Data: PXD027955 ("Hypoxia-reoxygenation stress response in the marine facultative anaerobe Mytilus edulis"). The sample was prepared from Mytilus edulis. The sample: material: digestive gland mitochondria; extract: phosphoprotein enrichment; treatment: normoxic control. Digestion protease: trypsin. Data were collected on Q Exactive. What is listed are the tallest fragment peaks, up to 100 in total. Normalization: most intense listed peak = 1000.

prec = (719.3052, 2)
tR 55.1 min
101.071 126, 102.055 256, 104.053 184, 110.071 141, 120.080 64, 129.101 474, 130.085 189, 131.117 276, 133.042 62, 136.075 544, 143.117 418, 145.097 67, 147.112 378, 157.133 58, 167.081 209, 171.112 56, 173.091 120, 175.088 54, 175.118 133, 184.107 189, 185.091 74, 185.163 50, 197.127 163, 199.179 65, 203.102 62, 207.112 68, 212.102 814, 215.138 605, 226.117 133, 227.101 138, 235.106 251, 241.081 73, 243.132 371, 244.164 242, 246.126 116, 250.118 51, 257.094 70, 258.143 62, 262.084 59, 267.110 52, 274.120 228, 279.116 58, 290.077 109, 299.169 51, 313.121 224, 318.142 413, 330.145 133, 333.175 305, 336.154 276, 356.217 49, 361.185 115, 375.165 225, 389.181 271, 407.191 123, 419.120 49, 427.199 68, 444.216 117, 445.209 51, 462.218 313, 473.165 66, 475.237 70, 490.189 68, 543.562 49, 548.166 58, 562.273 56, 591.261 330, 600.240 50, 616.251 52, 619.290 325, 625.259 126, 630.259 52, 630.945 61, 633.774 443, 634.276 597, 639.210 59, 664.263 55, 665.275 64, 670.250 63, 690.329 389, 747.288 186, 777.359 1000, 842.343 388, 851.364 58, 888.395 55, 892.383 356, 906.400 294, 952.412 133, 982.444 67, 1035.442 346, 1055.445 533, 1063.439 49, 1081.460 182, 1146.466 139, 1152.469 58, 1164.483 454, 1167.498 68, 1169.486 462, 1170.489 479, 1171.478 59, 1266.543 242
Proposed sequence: LC(cam)EEESAGSGWGR, probability 0.99
Modifications: carbamidomethylation on C2 | Calculated mass: 1436.5990 Da | Mass error: -2.2 ppm | Matched intensity: 23% | Bond coverage: 9 of 12 | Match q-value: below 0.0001 | From protein: TROVE2 (MEDL_31790, A0A8S3SBJ0) | Position in protein: 149-161 | Taxon: Mytilus edulis
Ions assigned: 777.359 [y8], 1164.483 [y11], 690.329 [y7], 1035.442 [y10], 619.290 [y6], 906.400 [y9], 389.181 [y8^2+], 102.055 [immonium E], 274.120 [b2], 375.165 [a3], 1146.466 [y11-H2O], 175.118 [y1], 246.126 [a2], 475.237 [y4], 133.042 [immonium C(cam)], 548.166 [C(cam)EEE internal], 562.273 [y5], 888.395 [y9-H2O], 419.120 [C(cam)EE internal]